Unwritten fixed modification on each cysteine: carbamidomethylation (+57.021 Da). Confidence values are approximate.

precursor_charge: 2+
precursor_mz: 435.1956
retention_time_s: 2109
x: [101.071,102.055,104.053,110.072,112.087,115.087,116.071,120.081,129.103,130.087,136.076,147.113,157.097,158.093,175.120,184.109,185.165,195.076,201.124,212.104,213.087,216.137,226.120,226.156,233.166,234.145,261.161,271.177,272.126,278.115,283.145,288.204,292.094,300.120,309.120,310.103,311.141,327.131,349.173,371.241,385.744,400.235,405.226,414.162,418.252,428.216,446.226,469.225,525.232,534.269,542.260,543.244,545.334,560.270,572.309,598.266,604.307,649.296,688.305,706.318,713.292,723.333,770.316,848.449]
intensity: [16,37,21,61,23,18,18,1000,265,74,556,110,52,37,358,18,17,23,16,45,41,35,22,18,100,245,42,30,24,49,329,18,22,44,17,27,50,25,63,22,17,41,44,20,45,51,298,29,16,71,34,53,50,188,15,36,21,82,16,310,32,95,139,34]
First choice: VGDEFM(+15.99)R
Match probability: 99%
PTMs: oxidation on M6; Formula: C36H56N10O13S; Monoisotopic mass: 868.3749 Da; Error: +2.0 ppm; Matched intensity: 45%; Neutral mass: 868.377 Da
Peak identities: imm(E) = 102.055 | imm(M) = 104.053 | imm(R-NH3) = 112.087 | imm(F) = 120.081 | a2 = 129.103 | b2 = 157.097 | y1-NH3 = 158.093 | y1 = 175.120 | b3 = 272.126 | y3-CH4SO = 405.226 | y3 = 469.225 | y4-CH4SO = 534.269 | y4 = 598.266 | y5-CH4SO = 649.296 | y6-CH4SO = 706.318 | y5 = 713.292 | y6 = 770.316

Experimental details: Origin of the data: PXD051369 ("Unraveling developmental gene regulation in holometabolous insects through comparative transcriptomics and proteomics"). The biological source of the sample is Bombyx mori. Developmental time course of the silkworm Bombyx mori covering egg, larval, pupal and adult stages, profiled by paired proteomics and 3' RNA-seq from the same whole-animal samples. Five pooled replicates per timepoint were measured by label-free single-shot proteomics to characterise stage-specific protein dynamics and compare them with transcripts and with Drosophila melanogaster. Conditions of this sample: material: whole animal; time: pupa, day 3 post-pupation; stage: pupa. Protease: trypsin. Acquisition details: instrument Orbitrap Exploris 480, fragmentation HCD.